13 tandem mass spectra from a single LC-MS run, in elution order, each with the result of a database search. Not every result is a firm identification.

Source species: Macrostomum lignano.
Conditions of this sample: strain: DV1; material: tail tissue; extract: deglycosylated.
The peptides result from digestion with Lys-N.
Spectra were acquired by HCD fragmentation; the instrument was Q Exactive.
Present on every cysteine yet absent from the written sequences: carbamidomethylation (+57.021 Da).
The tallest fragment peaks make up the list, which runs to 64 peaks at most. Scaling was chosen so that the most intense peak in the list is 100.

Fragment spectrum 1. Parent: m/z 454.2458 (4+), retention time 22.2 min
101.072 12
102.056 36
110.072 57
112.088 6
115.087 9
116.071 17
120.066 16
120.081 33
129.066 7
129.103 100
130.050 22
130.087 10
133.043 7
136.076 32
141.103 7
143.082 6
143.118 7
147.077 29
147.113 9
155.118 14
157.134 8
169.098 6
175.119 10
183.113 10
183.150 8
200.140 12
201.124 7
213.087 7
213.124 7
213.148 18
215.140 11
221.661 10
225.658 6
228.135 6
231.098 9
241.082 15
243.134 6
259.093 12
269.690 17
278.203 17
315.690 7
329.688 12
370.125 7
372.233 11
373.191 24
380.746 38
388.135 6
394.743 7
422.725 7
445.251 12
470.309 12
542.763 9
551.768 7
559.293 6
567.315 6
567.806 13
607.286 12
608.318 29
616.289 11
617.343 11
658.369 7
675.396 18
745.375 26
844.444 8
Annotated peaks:
m/z 147.077: y1 +Q
m/z 445.251: y4 +RAA
m/z 608.318: y5 +Y
m/z 745.375: y6 +H
m/z 373.191: y6^2+
m/z 844.444: y7 +V
m/z 422.725: y7^2+
m/z 551.768: y9^2+ +EE
m/z 616.289: y10^2+ +E
m/z 129.103: b2^2+ +KK
m/z 200.140: b4^2+ +AA
m/z 470.309: b5 +A
m/z 129.066: y1-H2O
m/z 130.050: y1-NH3
m/z 542.763: y9-H2O^2+
m/z 607.286: y10-H2O^2+
m/z 115.087: AA-CO internal
m/z 143.082: AA internal
m/z 215.140: LE-CO internal
m/z 231.098: EE-CO internal
m/z 241.082: EE-H2O internal
m/z 243.134: LE internal
m/z 259.093: EE internal
m/z 370.125: EEE-H2O internal
m/z 388.135: EEE internal
m/z 101.072: Imm-Q
m/z 102.056: Imm-E
m/z 110.072: Imm-H
m/z 112.088: Imm-R-NH3
m/z 136.076: Imm-Y
Best match: KKAAALEEEVHYRAAQ
Conf.: confident
Competing matches: nothing close
Modifications: none
Monoisotopic mass: 1812.9482 Da
Intensity explained: 58%
Bond coverage: 10 of 15
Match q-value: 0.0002

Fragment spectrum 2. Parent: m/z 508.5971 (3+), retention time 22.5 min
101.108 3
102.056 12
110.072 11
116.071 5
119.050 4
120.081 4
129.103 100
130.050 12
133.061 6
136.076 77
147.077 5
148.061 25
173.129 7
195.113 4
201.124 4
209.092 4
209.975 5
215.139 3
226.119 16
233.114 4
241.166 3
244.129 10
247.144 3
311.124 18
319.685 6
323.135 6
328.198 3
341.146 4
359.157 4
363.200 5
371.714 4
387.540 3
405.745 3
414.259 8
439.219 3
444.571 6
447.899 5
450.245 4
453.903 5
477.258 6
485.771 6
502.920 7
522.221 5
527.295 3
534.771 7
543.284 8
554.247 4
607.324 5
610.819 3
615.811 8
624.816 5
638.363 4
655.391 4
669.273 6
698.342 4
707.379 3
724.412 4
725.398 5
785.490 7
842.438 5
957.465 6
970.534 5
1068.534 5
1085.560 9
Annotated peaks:
m/z 148.061: y1 +E
m/z 311.124: y2 +Y
m/z 439.219: y3 +K
m/z 554.247: y4 +D
m/z 669.273: y5 +D
m/z 698.342: y11^2+
m/z 655.391: b5
m/z 328.198: b5^2+
m/z 371.714: b6^2+ +S
m/z 970.534: b8 +ID
m/z 485.771: b8^2+
m/z 1085.560: b9 +D
m/z 543.284: b9^2+
m/z 130.050: y1-H2O
m/z 638.363: b5-NH3
m/z 319.685: b5-NH3^2+
m/z 724.412: b6-H2O
m/z 725.398: b6-NH3
m/z 363.200: b6-NH3^2+
m/z 477.258: b8-NH3^2+
m/z 1068.534: b9-NH3
m/z 534.771: b9-NH3^2+
m/z 101.108: a1
m/z 502.920: parent-NH3^3+
m/z 173.129: SI-CO internal
m/z 201.124: SI internal
m/z 244.129: DK internal
m/z 359.157: DDK internal
m/z 522.221: DDKY internal
m/z 527.295: QRLE internal
m/z 102.056: Imm-E
m/z 136.076: Imm-Y
Best match: KQRLESIDDKYE
Conf.: confident
Competing matches: nothing close
Modifications: none
Monoisotopic mass: 1522.7627 Da
Intensity explained: 52%
Bond coverage: 8 of 11
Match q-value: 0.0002

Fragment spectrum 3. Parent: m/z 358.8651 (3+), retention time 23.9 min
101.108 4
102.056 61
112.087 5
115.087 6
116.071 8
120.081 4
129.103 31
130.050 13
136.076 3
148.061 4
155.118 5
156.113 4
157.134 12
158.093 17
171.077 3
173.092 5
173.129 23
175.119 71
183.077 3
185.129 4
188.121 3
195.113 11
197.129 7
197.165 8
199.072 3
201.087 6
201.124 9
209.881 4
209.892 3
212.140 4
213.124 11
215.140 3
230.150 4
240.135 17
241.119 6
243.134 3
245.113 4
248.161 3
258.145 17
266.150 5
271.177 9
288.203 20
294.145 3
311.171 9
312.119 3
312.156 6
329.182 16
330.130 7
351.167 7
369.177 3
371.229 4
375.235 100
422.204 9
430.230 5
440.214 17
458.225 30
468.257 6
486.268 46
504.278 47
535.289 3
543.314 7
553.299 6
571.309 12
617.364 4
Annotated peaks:
m/z 175.119: y1 +R
m/z 288.203: y2 +L
m/z 375.235: y3 +S
m/z 188.121: y3^2+
m/z 504.278: y4 +E
m/z 617.364: y5 +L
m/z 258.145: b2 +KE
m/z 329.182: b3 +A
m/z 458.225: b4 +E
m/z 571.309: b5 +L
m/z 158.093: y1-NH3
m/z 271.177: y2-NH3
m/z 486.268: y4-H2O
m/z 240.135: b2-H2O
m/z 241.119: b2-NH3
m/z 311.171: b3-H2O
m/z 312.156: b3-NH3
m/z 440.214: b4-H2O
m/z 553.299: b5-H2O
m/z 101.108: a1
m/z 230.150: a2
m/z 430.230: a4
m/z 543.314: a5
m/z 173.092: EA-CO internal
m/z 173.129: SL-CO internal
m/z 183.077: EA-H2O internal
m/z 201.087: EA internal
m/z 201.124: SL internal
m/z 215.140: EL-CO internal
m/z 243.134: EL internal
m/z 312.119: EAE-H2O internal
m/z 330.130: EAE internal
m/z 102.056: Imm-E
m/z 112.087: Imm-R-NH3
Best match: KEAELESLR
Conf.: confident
Competing matches: nothing close
Modifications: none
Monoisotopic mass: 1073.5717 Da
Intensity explained: 76%
Bond coverage: 7 of 8
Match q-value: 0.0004

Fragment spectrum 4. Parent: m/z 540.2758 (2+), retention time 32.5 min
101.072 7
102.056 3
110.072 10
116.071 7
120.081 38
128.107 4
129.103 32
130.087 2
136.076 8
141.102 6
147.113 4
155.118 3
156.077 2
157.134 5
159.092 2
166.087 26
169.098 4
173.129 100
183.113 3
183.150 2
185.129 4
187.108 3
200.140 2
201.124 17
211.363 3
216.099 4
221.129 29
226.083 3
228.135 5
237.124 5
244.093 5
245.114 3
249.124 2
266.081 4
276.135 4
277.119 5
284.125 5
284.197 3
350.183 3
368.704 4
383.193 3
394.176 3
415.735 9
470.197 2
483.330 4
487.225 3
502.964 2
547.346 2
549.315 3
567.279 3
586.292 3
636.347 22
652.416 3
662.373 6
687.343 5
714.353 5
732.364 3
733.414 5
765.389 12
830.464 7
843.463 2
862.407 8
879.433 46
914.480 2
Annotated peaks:
m/z 166.087: y1 +F
m/z 549.315: y4 +RVQ
m/z 636.347: y5 +S
m/z 765.389: y6 +E
m/z 879.433: y7 +N
m/z 201.124: b2 +SL
m/z 687.343: b6
m/z 276.135: y2-H2O
m/z 277.119: y2-NH3
m/z 862.407: y7-NH3
m/z 183.113: b2-H2O
m/z 173.129: a2
m/z 200.140: LN-CO internal
m/z 216.099: NE-CO internal
m/z 226.083: NE-H2O internal
m/z 228.135: LN internal
m/z 244.093: NE internal
m/z 487.225: NESR internal
m/z 101.072: Imm-Q
m/z 102.056: Imm-E
m/z 120.081: Imm-F
Best match: SLNESRVQF
Conf.: possible
Competing matches: SINESRVQF, possible
Leucine and isoleucine cannot be told apart here.

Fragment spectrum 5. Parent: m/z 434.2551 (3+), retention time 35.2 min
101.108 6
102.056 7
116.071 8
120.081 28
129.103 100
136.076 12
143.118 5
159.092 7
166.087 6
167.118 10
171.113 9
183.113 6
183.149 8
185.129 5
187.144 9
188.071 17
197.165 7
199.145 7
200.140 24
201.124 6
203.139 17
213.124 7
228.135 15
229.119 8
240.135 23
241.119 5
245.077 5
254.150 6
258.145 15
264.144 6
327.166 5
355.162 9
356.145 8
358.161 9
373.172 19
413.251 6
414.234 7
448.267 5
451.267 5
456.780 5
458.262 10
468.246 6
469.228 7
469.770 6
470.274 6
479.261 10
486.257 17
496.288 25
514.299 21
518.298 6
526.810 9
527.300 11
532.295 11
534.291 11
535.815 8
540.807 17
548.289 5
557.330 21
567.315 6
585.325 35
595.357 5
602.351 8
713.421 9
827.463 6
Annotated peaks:
m/z 203.139: y2 +IA
m/z 258.145: b2 +KE
m/z 373.172: b3 +D
m/z 486.257: b4 +L
m/z 585.325: b5 +V
m/z 713.421: b6 +K
m/z 827.463: b7 +N
m/z 414.234: b7^2+
m/z 185.129: y2-H2O
m/z 240.135: b2-H2O
m/z 241.119: b2-NH3
m/z 355.162: b3-H2O
m/z 356.145: b3-NH3
m/z 468.246: b4-H2O
m/z 469.228: b4-NH3
m/z 567.315: b5-H2O
m/z 540.807: b10-H2O^2+
m/z 101.108: a1
m/z 458.262: a4
m/z 557.330: a5
m/z 358.161: EDL internal
m/z 413.251: KNLG internal
m/z 102.056: Imm-E
Best match: KEDLVKNLGTIA
Conf.: confident
Competing matches: nothing close
Modifications: none
Monoisotopic mass: 1299.7398 Da
Intensity explained: 36%
Bond coverage: 7 of 11
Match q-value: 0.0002

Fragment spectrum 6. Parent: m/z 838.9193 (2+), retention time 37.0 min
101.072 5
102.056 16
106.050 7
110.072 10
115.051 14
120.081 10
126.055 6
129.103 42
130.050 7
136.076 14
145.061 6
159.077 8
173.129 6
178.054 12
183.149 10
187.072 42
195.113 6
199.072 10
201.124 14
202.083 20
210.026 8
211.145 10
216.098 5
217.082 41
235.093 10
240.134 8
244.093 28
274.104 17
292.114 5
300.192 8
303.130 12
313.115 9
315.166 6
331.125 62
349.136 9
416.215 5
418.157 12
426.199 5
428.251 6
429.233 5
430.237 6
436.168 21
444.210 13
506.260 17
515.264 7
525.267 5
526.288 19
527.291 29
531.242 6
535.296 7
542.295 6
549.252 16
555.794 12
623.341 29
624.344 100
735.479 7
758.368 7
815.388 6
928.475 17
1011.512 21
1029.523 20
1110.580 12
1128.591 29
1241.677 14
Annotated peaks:
m/z 106.050: y1 +S
m/z 235.093: y2 +E
m/z 292.114: y3 +G
m/z 349.136: y4 +G
m/z 436.168: y5 +S
m/z 549.252: y6 +L
m/z 428.251: b4
m/z 542.295: b5 +N
m/z 758.368: b7 +SE
m/z 815.388: b8 +G
m/z 928.475: b9 +L
m/z 1029.523: b10 +T
m/z 515.264: b10^2+
m/z 1128.591: b11 +V
m/z 1241.677: b12 +L
m/z 217.082: y2-H2O
m/z 274.104: y3-H2O
m/z 331.125: y4-H2O
m/z 418.157: y5-H2O
m/z 531.242: y6-H2O
m/z 525.267: b5-NH3
m/z 1011.512: b10-H2O
m/z 506.260: b10-H2O^2+
m/z 1110.580: b11-H2O
m/z 555.794: b11-H2O^2+
m/z 202.083: SGG internal
m/z 244.093: GGE internal
m/z 300.192: VLS internal
m/z 315.166: LSGG internal
m/z 102.056: Imm-E
Best match: KIADNSEGLTVLSGGES
Conf.: confident
Competing matches: nothing close
Modifications: none
Monoisotopic mass: 1675.8265 Da
Intensity explained: 48%
Bond coverage: 12 of 16
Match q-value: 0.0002

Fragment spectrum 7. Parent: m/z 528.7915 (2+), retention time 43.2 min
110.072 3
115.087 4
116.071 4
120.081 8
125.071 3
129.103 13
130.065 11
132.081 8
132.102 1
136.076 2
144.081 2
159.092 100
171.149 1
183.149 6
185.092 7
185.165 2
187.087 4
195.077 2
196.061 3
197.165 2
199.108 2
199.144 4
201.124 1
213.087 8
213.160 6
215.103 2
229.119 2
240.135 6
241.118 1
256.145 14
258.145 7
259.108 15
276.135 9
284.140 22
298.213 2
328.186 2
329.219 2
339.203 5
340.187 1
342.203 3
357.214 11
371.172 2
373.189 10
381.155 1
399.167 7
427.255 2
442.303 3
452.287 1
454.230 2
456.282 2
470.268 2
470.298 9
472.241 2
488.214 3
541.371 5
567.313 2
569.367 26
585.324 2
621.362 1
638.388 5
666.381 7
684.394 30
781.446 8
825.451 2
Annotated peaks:
m/z 276.135: y2 +WA
m/z 373.189: y3 +P
m/z 488.214: y4 +D
m/z 258.145: b2 +KE
m/z 357.214: b3 +V
m/z 470.298: b4 +L
m/z 569.367: b5 +V
m/z 684.394: b6 +D
m/z 781.446: b7 +P
m/z 240.135: b2-H2O
m/z 241.118: b2-NH3
m/z 339.203: b3-H2O
m/z 340.187: b3-NH3
m/z 452.287: b4-H2O
m/z 666.381: b6-H2O
m/z 329.219: a3
m/z 442.303: a4
m/z 541.371: a5
m/z 185.092: DP-CO internal
m/z 185.165: VL-CO internal
m/z 201.124: EV-CO internal
m/z 213.087: DP internal
m/z 213.160: VL internal
m/z 215.103: VD internal
m/z 229.119: EV internal
m/z 256.145: PW-CO internal
m/z 284.140: PW internal
m/z 328.186: LVD internal
m/z 342.203: EVL internal
m/z 399.167: DPW internal
m/z 427.255: VLVD internal
m/z 159.092: Imm-W
Best match: KEVLVDPWA
Conf.: confident
Competing matches: nothing close
Modifications: none
Monoisotopic mass: 1055.5651 Da
Intensity explained: 73%
Bond coverage: 6 of 8
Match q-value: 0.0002

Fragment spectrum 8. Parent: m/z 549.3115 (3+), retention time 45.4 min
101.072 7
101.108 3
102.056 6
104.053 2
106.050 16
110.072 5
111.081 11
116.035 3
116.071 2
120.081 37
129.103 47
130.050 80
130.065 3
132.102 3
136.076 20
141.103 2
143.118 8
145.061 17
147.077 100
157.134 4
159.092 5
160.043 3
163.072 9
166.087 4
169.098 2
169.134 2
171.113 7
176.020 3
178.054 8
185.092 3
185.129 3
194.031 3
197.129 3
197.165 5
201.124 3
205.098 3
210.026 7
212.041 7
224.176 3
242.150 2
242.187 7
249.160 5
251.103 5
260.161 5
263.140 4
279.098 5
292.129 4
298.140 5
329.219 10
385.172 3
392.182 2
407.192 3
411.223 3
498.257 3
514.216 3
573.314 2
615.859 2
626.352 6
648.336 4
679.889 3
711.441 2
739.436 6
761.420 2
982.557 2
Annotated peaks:
m/z 147.077: y1 +Q
m/z 260.161: y2 +I
m/z 242.187: b2 +KL
m/z 329.219: b3 +S
m/z 249.160: b5^2+ +PA
m/z 626.352: b6 +E
m/z 739.436: b7 +I
m/z 982.557: b9 +KD
m/z 573.314: b10^2+ +Y
m/z 130.050: y1-NH3
m/z 242.150: y2-H2O
m/z 224.176: b2-H2O
m/z 101.108: a1
m/z 711.441: a7
m/z 141.103: PA-CO internal
m/z 143.118: GI-CO internal
m/z 157.134: LA-CO internal
m/z 169.098: PA internal
m/z 171.113: GI internal
m/z 185.092: SP internal
m/z 185.129: LA internal
m/z 201.124: LS internal
m/z 251.103: DY-CO internal
m/z 279.098: DY internal
m/z 298.140: PAE internal
m/z 385.172: SPAE internal
m/z 392.182: DYL internal
m/z 407.192: KDY internal
m/z 411.223: PAEI internal
m/z 101.072: Imm-Q
m/z 102.056: Imm-E
m/z 136.076: Imm-Y
Best match: KLSPAEIKDYLAGIQ
Conf.: confident
Competing matches: nothing close
Modifications: none
Monoisotopic mass: 1644.9087 Da
Intensity explained: 58%
Bond coverage: 9 of 14
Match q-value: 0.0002

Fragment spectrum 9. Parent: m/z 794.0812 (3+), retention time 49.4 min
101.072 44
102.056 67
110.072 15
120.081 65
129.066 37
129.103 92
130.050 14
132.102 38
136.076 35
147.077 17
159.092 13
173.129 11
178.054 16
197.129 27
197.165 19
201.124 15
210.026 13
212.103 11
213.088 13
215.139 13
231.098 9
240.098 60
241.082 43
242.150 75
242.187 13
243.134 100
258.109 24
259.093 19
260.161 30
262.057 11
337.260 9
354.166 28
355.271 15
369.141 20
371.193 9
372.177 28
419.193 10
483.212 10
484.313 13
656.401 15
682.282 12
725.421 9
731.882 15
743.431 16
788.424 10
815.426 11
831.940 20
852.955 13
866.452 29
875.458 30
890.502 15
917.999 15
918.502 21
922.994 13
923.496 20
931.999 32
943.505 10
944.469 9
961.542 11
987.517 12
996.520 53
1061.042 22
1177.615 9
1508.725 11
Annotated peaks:
m/z 132.102: y1 +L
m/z 260.161: y2 +Q
m/z 242.187: b2 +KL
m/z 355.271: b3 +L
m/z 484.313: b4 +E
m/z 656.401: b6 +TA
m/z 743.431: b7 +S
m/z 890.502: b8 +F
m/z 961.542: b9 +A
m/z 1177.615: b11 +TD
m/z 731.882: b13^2+ +ER
m/z 788.424: b14^2+ +L
m/z 831.940: b15^2+ +S
m/z 875.458: b16^2+ +S
m/z 931.999: b17^2+ +L
m/z 996.520: b18^2+ +E
m/z 1061.042: b19^2+ +E
m/z 242.150: y2-H2O
m/z 243.134: y2-NH3
m/z 371.193: y3-H2O
m/z 372.177: y3-NH3
m/z 337.260: b3-H2O
m/z 725.421: b7-H2O
m/z 866.452: b16-H2O^2+
m/z 922.994: b17-H2O^2+
m/z 987.517: b18-H2O^2+
m/z 173.129: LS-CO internal
m/z 201.124: LS internal
m/z 213.088: ET-H2O internal
m/z 231.098: ET internal
m/z 240.098: EQ-H2O internal
m/z 241.082: EE-H2O internal
m/z 258.109: EQ internal
m/z 259.093: EE internal
m/z 101.072: Imm-Q
m/z 102.056: Imm-E
m/z 120.081: Imm-F
m/z 923.496: b17-H2O^2+ isotope
Best match: KLLETASFATDERLSSLEEQL
Conf.: confident
Competing matches: nothing close
Modifications: none
Monoisotopic mass: 2379.2169 Da
Intensity explained: 67%
Bond coverage: 16 of 20
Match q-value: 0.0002

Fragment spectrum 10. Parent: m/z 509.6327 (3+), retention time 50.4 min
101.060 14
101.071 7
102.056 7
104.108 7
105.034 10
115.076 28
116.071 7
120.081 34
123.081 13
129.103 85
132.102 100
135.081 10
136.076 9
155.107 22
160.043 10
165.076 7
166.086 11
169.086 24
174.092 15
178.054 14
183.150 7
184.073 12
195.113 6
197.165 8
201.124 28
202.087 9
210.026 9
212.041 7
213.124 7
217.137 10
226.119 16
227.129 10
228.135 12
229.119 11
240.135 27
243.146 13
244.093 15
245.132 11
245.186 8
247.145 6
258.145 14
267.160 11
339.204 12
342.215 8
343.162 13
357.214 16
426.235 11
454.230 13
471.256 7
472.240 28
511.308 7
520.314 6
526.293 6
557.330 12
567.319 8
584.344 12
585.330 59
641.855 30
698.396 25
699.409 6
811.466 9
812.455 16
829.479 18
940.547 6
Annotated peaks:
m/z 132.102: y1 +L
m/z 245.186: y2 +L
m/z 829.479: y7
m/z 258.145: b2 +KE
m/z 357.214: b3 +V
m/z 472.240: b4 +D
m/z 585.330: b5 +I
m/z 812.455: b7 +IN
m/z 940.547: b8 +K
m/z 520.314: b9^2+ +V
m/z 584.344: b10^2+ +Q
m/z 641.855: b11^2+ +D
m/z 811.466: y7-H2O
m/z 240.135: b2-H2O
m/z 339.204: b3-H2O
m/z 454.230: b4-H2O
m/z 567.319: b5-H2O
m/z 511.308: b9-H2O^2+
m/z 557.330: a5
m/z 201.124: EV-CO internal
m/z 228.135: IN internal
m/z 229.119: EV internal
m/z 243.146: NK internal
m/z 244.093: QD internal
m/z 342.215: NKV internal
m/z 343.162: VQD internal
m/z 471.256: KVQD internal
m/z 101.071: Imm-Q
m/z 102.056: Imm-E
Best match: KEVDIINKVQDLL
Conf.: confident
Competing matches: nothing close
Modifications: none
Monoisotopic mass: 1525.8716 Da
Intensity explained: 51%
Bond coverage: 11 of 12
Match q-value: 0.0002

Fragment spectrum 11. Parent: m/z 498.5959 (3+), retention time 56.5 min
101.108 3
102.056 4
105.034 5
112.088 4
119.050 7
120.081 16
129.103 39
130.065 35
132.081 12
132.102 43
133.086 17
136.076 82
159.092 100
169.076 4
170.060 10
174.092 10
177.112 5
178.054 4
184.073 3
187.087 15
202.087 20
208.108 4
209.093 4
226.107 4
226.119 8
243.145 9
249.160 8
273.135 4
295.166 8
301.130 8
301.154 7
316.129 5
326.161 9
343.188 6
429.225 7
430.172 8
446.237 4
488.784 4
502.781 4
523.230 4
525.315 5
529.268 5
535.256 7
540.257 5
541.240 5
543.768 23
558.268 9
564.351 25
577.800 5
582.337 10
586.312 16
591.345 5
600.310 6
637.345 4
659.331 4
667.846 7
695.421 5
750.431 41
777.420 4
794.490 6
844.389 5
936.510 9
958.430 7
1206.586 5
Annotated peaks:
m/z 132.102: y1 +L
m/z 295.166: y2 +Y
m/z 564.351: y4 +RL
m/z 750.431: y5 +W
m/z 936.510: y6 +W
m/z 243.145: b2 +KN
m/z 429.225: b3 +W
m/z 558.268: b4 +E
m/z 543.768: b7^2+ +WWR
m/z 600.310: b8^2+ +L
m/z 226.119: b2-NH3
m/z 540.257: b4-H2O
m/z 541.240: b4-NH3
m/z 535.256: b7-NH3^2+
m/z 101.108: a1
m/z 273.135: NW-CO internal
m/z 301.130: NW internal
m/z 316.129: WE internal
m/z 343.188: WR internal
m/z 430.172: NWE internal
m/z 529.268: WWR internal
m/z 102.056: Imm-E
m/z 112.088: Imm-R-NH3
m/z 136.076: Imm-Y
m/z 159.092: Imm-W
Best match: KNWEWWRLYL
Conf.: confident
Competing matches: nothing close
Modifications: none
Monoisotopic mass: 1492.7616 Da
Intensity explained: 56%
Bond coverage: 8 of 9
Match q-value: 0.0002

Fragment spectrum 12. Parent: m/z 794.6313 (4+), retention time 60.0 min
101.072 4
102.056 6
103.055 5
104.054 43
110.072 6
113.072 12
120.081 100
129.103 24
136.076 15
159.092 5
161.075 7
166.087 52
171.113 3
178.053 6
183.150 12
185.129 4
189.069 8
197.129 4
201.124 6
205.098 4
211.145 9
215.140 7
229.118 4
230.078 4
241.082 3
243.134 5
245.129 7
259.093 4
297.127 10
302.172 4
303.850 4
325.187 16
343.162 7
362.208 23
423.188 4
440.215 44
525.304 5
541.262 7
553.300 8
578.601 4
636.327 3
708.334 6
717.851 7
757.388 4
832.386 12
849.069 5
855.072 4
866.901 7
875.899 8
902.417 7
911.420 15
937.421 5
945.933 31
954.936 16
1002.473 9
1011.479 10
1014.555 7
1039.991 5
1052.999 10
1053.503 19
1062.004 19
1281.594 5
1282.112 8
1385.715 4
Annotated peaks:
m/z 166.087: y1 +F
m/z 297.127: y2 +M
m/z 1053.503: y9
m/z 717.851: b11^2+
m/z 832.386: b14^2+ +GGD
m/z 875.899: b15^2+ +S
m/z 911.420: b16^2+ +A
m/z 954.936: b17^2+ +S
m/z 1011.479: b18^2+ +I
m/z 1062.004: b19^2+ +T
m/z 708.334: b19^3+
m/z 1281.594: b23^2+
m/z 211.145: b2-NH3
m/z 866.901: b15-H2O^2+
m/z 902.417: b16-H2O^2+
m/z 945.933: b17-H2O^2+
m/z 1002.473: b18-H2O^2+
m/z 1052.999: b19-H2O^2+
m/z 161.075: GM-CO internal
m/z 189.069: GM internal
m/z 197.129: IT-H2O internal
m/z 201.124: SI internal
m/z 205.098: FG internal
m/z 215.140: IT internal
m/z 229.118: DL internal
m/z 230.078: ND internal
m/z 302.172: SIT internal
m/z 325.187: PLN internal
m/z 343.162: LND internal
m/z 440.215: PLND internal
m/z 553.300: PLNDL internal
m/z 104.054: Imm-M
m/z 110.072: Imm-H
m/z 120.081: Imm-F
m/z 136.076: Imm-Y
Best match: KVLHMDRNNYYGGDSASITPLNDLFGMF
Conf.: probable
Competing matches: nothing close
Modifications: none
Monoisotopic mass: 3174.4903 Da
Intensity explained: 73%
Bond coverage: 10 of 27
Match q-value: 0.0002

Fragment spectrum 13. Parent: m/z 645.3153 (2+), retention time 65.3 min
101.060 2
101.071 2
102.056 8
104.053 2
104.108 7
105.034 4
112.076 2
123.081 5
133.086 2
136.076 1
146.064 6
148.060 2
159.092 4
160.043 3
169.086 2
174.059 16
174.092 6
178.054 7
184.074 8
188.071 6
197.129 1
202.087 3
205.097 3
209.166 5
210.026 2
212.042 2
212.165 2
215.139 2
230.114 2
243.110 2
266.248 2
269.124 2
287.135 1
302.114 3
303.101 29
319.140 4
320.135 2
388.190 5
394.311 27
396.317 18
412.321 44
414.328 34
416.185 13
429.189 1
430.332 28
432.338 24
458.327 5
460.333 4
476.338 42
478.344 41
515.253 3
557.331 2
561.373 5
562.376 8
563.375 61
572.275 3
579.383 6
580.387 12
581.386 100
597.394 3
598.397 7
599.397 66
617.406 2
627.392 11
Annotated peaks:
m/z 205.097: y1 +W
m/z 319.140: y2 +N
m/z 174.059: b1 +[Acetyl]-M
m/z 303.101: b2 +E
m/z 416.185: b3 +I
m/z 515.253: b4 +V
m/z 572.275: b5 +G
m/z 302.114: y2-NH3
m/z 429.189: y3-H2O
m/z 146.064: a1
m/z 388.190: a3
m/z 101.071: Imm-Q
m/z 102.056: Imm-E
m/z 104.053: Imm-M
m/z 159.092: Imm-W
Best match: [Acetyl]-MEIVGIGTQNW
Conf.: probable
Competing matches: nothing close
Modifications: acetylation on the N-terminus
Monoisotopic mass: 1288.6122 Da
Intensity explained: 14%
Bond coverage: 7 of 10
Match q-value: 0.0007